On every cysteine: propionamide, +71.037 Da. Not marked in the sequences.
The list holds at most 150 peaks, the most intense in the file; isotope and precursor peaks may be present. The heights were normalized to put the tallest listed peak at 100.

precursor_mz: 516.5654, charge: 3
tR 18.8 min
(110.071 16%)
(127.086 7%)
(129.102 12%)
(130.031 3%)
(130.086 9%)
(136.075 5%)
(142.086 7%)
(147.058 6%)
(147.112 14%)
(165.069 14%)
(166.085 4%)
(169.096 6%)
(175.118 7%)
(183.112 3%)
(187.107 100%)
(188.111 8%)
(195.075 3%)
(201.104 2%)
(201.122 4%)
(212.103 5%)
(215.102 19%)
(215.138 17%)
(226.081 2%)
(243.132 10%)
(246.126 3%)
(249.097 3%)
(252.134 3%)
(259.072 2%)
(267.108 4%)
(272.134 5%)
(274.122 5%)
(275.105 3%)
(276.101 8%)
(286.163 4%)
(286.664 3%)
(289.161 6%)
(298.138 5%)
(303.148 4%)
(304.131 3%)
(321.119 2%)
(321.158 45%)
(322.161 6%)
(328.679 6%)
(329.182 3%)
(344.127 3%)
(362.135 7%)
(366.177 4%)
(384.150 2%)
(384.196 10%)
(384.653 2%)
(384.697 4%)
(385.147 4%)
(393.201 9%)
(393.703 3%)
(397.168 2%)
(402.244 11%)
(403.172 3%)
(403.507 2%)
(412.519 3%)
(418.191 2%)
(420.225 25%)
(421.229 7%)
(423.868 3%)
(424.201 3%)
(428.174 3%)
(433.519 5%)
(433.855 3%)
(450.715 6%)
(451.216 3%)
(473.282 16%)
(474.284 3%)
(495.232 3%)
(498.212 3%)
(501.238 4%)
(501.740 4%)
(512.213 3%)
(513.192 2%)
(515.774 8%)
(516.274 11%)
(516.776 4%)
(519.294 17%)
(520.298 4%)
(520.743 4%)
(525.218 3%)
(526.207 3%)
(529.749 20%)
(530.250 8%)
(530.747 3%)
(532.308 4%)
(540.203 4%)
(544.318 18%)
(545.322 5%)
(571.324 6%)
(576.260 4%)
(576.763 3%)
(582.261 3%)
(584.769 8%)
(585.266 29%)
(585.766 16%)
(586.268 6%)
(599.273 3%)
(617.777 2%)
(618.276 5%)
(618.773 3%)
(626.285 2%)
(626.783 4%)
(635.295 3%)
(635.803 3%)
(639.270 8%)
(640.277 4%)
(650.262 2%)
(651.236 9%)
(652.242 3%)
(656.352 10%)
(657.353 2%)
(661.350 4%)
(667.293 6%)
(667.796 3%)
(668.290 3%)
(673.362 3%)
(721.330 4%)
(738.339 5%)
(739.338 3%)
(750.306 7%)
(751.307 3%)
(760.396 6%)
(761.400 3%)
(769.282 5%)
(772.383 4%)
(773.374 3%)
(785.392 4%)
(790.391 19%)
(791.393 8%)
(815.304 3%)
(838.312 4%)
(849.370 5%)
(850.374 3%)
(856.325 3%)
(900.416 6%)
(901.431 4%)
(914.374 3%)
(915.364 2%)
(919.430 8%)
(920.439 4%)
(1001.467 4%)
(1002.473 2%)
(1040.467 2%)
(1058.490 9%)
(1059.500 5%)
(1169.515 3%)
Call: DVM(+15.99)QGTDEHVVCK (confidence 99%)
Chemical formula: C62H102N18O24S2; Calculated monoisotopic mass: 1546.6756 Da; From protein: Immunoglobulin heavy constant mu (IGHM, P01871); Residues: 77-89; Species: Homo sapiens; Observed mass: 1546.674 Da; Order not fixed by the main ion series: D1-V2
Ions assigned: y1+ 147.112; y2+ 321.158; y3+ 420.225; y4+ 519.294; y5+ 656.352; y5++ 328.679; y6+ 785.392; y6++ 393.201; y7+ 900.416; y7++ 450.715; y8+ 1001.467; y8++ 501.238; y9+ 1058.490; y9++ 529.749; y11++ 667.293; b2+ 215.102; b3+ 362.135; y1-H2O+ 129.102; y1-NH3+ 130.086; y2-H2O+ 303.148; y2-NH3+ 304.131; y6-H2O++ 384.196; y9-H2O++ 520.743; y10-NH3+ 1169.515; y10-H2O++ 584.769; y10-NH3++ 585.266; y11-CH4SO++ 635.295; b3-CH4SO+ 298.138; b3-H2O+ 344.127; a2+ 187.107; parent-CH4SO+++ 495.232; internal VC-CO 246.126; internal EH-H2O 249.097; internal EH 267.108; internal VC 274.122; internal M(+15.99)Q 276.101; internal EHV 366.177; H immonium 110.071; a2+ M+1 188.111; y2+ M+1 322.161; y5++ M+1 329.182; y6-H2O++ M+1 384.697; y6++ M+1 393.703; y3+ M+1 421.229; y7++ M+1 451.216; y8++ M+1 501.740; y4+ M+1 520.298; y9++ M+1 530.250; y9++ M+2 530.747; y10-NH3++ M+1 585.766; y10-NH3++ M+2 586.268; y11-CH4SO++ M+1 635.803; y5+ M+1 657.353; y11++ M+1 667.796; y8+ M+1 1002.473; y9+ M+1 1059.500
Further peaks fit a co-eluting peptide: QNYHQDSEAAINR, 3+, precursor 515.91. Ions: y1+ 175.118; y2+ 289.161; y3+ 402.244; y4+ 473.282; y5+ 544.318; y6+ 673.362; y7+ 760.396

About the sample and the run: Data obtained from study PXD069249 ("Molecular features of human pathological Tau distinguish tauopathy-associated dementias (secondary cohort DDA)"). organism=Homo sapiens. The sample: material: brain tissue, Brodmann area 39; extract: sarkosyl-insoluble fraction; clinical group: progressive supranuclear palsy. Proteolytic enzyme: trypsin. Mass spectrometer Q Exactive HF, fragmentation HCD.